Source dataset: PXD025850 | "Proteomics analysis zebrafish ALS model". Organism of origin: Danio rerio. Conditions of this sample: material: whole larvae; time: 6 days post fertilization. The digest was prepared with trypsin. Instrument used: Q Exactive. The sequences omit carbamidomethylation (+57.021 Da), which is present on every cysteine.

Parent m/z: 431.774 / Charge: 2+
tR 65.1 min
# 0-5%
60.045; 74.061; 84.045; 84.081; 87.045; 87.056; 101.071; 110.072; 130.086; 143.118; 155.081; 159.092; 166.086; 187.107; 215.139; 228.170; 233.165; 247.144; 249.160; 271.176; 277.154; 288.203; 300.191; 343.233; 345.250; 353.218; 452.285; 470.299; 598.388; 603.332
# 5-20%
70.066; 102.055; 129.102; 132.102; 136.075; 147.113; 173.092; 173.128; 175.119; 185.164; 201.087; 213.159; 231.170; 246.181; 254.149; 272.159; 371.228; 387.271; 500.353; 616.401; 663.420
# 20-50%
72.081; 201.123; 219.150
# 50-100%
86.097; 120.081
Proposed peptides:
1) FVGTIVVK	95%
Mods: none
Explained intensity: 63%
Bonds covered: 4 of 7
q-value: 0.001
From protein: Titin isoform X1 (ttn.2, A0AC58GHF7)
Position in protein: 16903-16910
Measured neutral mass: 861.533 Da
Fragment assignments: 72.081 is imm(V); 74.061 is imm(T); 84.081 is imm(K-NH3); 86.097 is imm(L/I); 120.081 is imm(F); 129.102 is y1-H2O; 130.086 is y1-NH3; 147.113 is y1; 185.164 is int. IV-CO; 213.159 is int. IV; 215.139 is int. TI; 219.150 is a2; 228.170 is y2-H2O; 246.181 is y2; 247.144 is b2; 254.149 is int. GTI-H2O; 272.159 is int. GTI; 300.191 is y6-NH3++; 345.250 is y3; 371.228 is int. VGTI; 598.388 is y6-H2O; 616.401 is y6